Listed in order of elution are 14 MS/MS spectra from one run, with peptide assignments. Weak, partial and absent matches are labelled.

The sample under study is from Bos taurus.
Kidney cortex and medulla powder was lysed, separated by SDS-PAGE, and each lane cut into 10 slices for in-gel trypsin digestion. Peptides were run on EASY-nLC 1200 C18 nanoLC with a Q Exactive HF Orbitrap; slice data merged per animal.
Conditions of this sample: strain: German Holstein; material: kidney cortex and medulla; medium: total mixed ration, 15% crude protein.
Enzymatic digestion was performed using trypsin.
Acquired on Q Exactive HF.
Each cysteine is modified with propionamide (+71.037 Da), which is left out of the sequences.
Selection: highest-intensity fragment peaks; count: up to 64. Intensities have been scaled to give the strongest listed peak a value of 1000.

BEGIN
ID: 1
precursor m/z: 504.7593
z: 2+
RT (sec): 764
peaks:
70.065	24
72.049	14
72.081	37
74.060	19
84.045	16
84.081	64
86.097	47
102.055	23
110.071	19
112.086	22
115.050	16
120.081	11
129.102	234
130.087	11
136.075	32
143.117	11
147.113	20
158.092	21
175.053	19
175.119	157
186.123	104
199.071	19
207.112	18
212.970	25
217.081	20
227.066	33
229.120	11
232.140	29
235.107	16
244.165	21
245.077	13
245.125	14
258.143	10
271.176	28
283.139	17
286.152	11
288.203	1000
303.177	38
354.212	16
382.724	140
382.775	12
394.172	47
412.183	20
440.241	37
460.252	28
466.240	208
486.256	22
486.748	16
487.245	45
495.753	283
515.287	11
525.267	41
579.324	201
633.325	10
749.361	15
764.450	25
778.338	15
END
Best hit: none found

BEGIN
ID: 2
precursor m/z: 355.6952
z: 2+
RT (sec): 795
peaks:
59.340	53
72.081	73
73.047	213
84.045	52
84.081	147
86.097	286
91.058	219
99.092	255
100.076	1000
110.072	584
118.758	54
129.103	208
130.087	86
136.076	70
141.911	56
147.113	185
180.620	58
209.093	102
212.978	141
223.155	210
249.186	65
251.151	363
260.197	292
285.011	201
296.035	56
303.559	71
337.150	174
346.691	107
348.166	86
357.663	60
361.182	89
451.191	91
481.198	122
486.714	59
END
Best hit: (pyro)-QQPGGLK, probability 30%
Matched peaks:
a1+ 84.045
imm K-NH3 84.081
imm L/I 86.097
y1-H2O+ 129.103
y1-NH3+ 130.087
y1+ 147.113
y2+ 260.197
b3+ 337.150
prec-H2O++ 346.691
b5+ 451.191

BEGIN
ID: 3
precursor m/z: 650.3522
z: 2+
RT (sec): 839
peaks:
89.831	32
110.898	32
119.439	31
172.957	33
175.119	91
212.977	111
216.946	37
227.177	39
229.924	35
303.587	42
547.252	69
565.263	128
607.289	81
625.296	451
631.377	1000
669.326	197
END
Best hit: no peptide assigned

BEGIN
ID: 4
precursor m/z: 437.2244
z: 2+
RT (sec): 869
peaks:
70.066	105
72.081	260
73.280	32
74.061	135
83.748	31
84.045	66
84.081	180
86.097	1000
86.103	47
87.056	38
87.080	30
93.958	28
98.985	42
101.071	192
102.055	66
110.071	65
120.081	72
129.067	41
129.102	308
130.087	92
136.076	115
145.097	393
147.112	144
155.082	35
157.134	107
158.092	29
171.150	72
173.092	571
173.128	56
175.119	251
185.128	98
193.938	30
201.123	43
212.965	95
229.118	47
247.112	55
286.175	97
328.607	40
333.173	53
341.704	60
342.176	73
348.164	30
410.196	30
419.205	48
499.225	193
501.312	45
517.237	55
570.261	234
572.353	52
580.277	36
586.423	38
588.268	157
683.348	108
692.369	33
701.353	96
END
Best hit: no reliable match

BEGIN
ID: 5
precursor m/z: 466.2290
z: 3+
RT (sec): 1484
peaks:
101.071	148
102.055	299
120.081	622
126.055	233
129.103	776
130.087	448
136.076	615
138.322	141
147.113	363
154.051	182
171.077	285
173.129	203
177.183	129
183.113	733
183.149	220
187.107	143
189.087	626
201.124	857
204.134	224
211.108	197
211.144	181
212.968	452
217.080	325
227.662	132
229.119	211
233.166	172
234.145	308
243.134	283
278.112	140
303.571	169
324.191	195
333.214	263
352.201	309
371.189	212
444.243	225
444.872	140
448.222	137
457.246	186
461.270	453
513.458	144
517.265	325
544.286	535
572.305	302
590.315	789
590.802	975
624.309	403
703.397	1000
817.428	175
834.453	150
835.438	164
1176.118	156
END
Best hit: none found

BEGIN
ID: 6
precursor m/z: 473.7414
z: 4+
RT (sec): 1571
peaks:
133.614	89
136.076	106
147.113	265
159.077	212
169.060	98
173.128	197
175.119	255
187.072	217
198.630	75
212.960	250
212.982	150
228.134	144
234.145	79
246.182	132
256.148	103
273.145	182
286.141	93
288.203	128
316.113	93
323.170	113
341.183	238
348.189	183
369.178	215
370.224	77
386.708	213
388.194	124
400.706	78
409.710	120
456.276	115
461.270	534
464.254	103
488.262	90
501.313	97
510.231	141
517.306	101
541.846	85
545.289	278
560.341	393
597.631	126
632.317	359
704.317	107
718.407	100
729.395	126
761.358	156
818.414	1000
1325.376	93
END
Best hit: GTSAEPM(ox)EKVEKQLNSK, probability 70%
Matched peaks:
y1+ 147.113
b2+ 159.077
y2+ 234.145
y3+ 348.189
y4+ 461.270

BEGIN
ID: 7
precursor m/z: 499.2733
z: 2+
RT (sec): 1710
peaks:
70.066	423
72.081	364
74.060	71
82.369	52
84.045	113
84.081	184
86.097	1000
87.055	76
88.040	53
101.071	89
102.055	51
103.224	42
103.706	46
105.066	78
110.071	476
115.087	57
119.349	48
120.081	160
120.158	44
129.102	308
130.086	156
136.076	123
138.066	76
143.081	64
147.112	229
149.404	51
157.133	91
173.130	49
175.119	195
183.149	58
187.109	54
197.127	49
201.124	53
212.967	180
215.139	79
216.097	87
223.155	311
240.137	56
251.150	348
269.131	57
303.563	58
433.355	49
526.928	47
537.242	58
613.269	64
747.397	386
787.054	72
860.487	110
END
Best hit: unidentified

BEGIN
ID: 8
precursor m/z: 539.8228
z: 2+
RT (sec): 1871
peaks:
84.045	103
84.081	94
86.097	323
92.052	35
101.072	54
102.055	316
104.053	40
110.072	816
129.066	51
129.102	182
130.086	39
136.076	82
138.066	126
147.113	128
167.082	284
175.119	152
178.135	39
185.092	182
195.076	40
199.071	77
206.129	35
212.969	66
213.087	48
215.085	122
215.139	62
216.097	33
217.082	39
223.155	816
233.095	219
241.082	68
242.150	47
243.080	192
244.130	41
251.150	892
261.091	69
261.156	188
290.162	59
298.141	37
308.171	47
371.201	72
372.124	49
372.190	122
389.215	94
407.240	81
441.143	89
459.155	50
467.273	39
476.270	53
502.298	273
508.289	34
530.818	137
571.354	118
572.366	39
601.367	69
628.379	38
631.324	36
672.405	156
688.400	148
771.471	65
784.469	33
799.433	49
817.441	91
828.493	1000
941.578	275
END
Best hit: HLLGVEAALR, probability 20%; alternatively HLGLVEAALR, probability 5%
Matched peaks for the leading candidate:
imm E-H2O 84.045
imm L/I 86.097
imm E 102.055
imm H 110.072
y1+ 175.119
a2+ 223.155
b2+ 251.150
prec-H2O++ 530.818
y8+ 828.493
y9+ 941.578
Further peaks fit a co-eluting peptide: EMESVLQNK [z=2] - y1+ 147.113, b2+ 261.091, y2+ 261.156, y3+ 389.215, y4+ 502.298, y5+ 601.367, y6+ 688.400, y7+ 817.441

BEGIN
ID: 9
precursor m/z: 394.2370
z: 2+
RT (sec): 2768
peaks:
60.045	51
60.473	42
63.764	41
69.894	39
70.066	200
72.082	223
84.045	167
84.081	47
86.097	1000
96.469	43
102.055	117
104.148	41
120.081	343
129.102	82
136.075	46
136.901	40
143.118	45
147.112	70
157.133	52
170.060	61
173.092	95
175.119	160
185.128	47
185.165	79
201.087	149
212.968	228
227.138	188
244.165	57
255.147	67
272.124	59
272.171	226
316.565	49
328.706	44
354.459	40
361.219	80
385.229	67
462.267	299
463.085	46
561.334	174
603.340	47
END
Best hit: (ac)-ALVTVSR, probability 65%
Matched peaks:
imm S 60.045
imm V 72.082
imm L/I 86.097
y1+ 175.119
b2+ 227.138
y6-H2O++ 328.706
y3+ 361.219
prec-H2O++ 385.229
y4+ 462.267
y5+ 561.334

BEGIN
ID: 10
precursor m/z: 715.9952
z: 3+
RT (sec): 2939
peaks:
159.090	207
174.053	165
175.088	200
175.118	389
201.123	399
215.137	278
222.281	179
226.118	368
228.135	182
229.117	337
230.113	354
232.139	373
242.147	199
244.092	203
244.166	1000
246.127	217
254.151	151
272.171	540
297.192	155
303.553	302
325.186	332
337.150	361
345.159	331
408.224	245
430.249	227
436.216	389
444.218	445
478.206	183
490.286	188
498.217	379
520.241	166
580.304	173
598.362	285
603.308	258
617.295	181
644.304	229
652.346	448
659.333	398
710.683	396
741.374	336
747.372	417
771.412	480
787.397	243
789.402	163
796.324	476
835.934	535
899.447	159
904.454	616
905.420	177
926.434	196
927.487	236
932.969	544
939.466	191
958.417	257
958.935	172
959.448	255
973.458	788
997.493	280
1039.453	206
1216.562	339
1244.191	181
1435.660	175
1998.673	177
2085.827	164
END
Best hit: none found

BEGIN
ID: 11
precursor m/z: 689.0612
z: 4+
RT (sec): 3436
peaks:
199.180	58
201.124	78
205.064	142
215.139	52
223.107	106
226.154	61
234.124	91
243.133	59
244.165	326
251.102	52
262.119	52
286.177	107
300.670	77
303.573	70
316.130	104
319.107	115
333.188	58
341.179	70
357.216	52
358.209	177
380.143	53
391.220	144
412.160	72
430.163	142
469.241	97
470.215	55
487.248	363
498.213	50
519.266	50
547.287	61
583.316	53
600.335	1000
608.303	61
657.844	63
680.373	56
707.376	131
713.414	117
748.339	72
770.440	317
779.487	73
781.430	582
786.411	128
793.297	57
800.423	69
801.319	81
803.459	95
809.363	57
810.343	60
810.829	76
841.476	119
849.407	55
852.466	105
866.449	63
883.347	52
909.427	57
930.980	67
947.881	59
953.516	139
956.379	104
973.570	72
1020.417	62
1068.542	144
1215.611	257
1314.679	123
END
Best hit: unidentified

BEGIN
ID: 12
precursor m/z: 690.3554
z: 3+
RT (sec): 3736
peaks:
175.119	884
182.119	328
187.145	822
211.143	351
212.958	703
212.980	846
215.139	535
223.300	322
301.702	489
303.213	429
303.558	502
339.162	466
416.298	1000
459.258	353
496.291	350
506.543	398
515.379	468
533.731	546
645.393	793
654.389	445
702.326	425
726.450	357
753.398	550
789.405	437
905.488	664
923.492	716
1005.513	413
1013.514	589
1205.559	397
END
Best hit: not identified

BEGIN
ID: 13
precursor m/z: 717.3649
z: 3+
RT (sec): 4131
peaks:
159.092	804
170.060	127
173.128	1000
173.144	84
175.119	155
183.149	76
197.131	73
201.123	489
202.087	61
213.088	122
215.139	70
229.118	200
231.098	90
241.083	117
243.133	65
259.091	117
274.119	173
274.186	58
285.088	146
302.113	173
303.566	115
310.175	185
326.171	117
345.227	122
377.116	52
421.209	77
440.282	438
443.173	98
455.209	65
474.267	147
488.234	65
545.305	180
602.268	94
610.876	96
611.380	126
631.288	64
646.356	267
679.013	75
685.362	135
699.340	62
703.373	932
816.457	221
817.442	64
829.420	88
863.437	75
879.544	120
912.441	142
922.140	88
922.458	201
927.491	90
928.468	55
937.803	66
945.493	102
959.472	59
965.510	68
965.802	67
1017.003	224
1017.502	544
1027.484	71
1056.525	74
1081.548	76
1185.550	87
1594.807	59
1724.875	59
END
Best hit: no confident match

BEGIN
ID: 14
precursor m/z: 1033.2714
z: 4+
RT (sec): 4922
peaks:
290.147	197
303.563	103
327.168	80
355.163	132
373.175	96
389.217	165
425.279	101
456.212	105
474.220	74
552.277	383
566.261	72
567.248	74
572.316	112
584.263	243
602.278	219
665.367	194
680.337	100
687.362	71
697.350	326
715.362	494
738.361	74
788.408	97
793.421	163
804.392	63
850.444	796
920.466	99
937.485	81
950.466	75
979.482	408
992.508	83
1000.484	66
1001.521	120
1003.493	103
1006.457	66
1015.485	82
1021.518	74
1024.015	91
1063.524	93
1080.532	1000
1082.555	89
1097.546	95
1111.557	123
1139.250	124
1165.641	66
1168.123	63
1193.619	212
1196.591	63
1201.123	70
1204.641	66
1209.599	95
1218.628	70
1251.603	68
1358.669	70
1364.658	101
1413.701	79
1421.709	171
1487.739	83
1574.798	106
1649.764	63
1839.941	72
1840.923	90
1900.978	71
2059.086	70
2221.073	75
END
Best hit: none found